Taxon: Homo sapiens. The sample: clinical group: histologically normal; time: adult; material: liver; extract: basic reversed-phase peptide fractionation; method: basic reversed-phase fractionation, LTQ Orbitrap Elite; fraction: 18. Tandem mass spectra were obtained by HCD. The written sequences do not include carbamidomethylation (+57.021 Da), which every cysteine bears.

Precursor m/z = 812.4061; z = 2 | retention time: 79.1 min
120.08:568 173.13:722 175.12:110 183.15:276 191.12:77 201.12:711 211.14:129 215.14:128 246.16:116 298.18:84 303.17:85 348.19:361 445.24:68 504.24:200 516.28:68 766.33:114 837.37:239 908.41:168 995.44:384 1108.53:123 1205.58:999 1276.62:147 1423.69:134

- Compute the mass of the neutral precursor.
  Subtract 1.00728 from the m/z and multiply the result by 2: 1622.798 Da.

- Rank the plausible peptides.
  TVFAPLSAAFDEEAR 0.99

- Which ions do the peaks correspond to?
  Imm-F	120.08
a2+	173.13
y1+	175.12
internal PL-CO	183.15
b2+	201.12
internal PL	211.14
y2+	246.16
internal PLS	298.18
b3+	348.19
y4+	504.24
b5+	516.28
y6+	766.33
y7+	837.37
y8+	908.41
y9+	995.44
y10+	1108.53
y11+	1205.58
y12+	1276.62
y13+	1423.69

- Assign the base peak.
  Ion y11+ is the peak at m/z 1205.58: the last 11 residues (PLSAAFDEEAR), charge 1+.